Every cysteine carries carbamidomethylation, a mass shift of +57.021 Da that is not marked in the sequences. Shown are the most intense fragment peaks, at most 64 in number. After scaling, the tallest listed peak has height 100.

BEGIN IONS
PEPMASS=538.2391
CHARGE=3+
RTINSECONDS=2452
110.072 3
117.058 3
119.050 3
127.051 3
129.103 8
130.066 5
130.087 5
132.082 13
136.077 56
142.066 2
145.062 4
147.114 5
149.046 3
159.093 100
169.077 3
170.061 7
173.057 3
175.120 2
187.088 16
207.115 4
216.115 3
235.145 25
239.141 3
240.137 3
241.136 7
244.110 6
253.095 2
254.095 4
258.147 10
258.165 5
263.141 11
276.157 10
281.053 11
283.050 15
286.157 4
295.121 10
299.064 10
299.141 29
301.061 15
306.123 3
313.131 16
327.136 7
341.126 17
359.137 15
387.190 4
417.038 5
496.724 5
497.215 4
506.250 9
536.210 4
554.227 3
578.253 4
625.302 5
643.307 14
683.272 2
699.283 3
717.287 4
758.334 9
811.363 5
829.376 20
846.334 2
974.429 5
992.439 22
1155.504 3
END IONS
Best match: DGWVYYAN[+0.9840]HTEEK [0.99]
Mods: deamidation on N8
Elemental formula: C73H97N17O25
Calculated mass: 1611.6842 Da
Mass error: +7.0 ppm
Share of listed intensity explained: 70%
Source protein: WW domain-containing oxidoreductase (WWOX, Q9NZC7)
Position in protein: 29-41
Protein's organism: Homo sapiens
Peak annotations:
- immonium H, 110.072
- y1-H2O, 129.103
- y2-NH3 2+, 130.066
- y1-NH3, 130.087
- immonium Y, 136.077
- a2, 145.062
- y1, 147.114
- immonium W, 159.093
- b2, 173.057
- int(GW-CO), 216.115
- int(VY-CO), 235.145
- int(GW), 244.110
- int(N[+0.9840]H), 253.095
- y2-H2O, 258.147
- int(VY), 263.141
- y2, 276.157
- int(WV), 286.157
- int(YY-CO), 299.141
- int(YY), 327.136
- b3-H2O, 341.126
- b3, 359.137
- y3-H2O, 387.190
- y8 2+, 496.724
- y4, 506.250
- b9 2+, 554.227
- y9 2+, 578.253
- y5-H2O, 625.302
- y5, 643.307
- y6, 758.334
- y7-H2O, 811.363
- y7, 829.376
- y8-H2O, 974.429
- y8, 992.439
- y9, 1155.504

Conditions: Species of origin: Homo sapiens. The protease here was trypsin. Fragmentation by HCD.